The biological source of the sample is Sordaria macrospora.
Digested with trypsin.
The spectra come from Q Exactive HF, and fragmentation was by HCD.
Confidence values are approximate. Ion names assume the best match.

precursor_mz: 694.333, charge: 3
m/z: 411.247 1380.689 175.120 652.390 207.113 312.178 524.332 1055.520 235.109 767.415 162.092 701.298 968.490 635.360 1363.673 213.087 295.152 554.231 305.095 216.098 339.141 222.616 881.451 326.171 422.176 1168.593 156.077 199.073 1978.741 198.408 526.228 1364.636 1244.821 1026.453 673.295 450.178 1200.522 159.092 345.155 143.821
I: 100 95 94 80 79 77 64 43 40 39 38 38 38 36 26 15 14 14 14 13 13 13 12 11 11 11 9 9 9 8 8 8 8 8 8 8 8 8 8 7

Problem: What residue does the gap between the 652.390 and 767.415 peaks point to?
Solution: Gap 115.025: aspartate (D), residue mass 115.027.

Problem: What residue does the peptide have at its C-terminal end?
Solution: R = arginine.

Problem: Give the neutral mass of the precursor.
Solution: First m/z − 1.00728, then × 3: 2079.977 Da.

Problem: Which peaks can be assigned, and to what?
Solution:
  175.120 y1 +R
  312.178 y2 +H
  411.247 y3 +V
  524.332 y4 +L
  652.390 y5 +Q
  767.415 y6 +D
  881.451 y7 +N
  968.490 y8 +S
  1055.520 y9 +S
  1168.593 y10 +L
  1380.689 y12 +PD
  235.109 b2 +FS
  701.298 b6
  1026.453 b9 +PDL
  1200.522 b11 +SS
  295.152 y2-NH3
  635.360 y5-NH3
  1363.673 y12-NH3
  345.155 b3-H2O
  207.113 a2
  213.087 int PD
  216.098 int SQ
  326.171 int PDL
  339.141 int SNH

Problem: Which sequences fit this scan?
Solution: FSQSNHPDLSSNDQLVHR
Probability correct: 0.99

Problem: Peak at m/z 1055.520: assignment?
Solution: m/z 1055.520 represents y9, namely the last 9 residues (SSNDQLVHR), charge 1+.

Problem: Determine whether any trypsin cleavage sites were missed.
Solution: Missed sites: 0.

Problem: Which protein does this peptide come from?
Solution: Malate dehydrogenase (SMACR_08400, A0A8S8ZBS2), residues 204 to 221.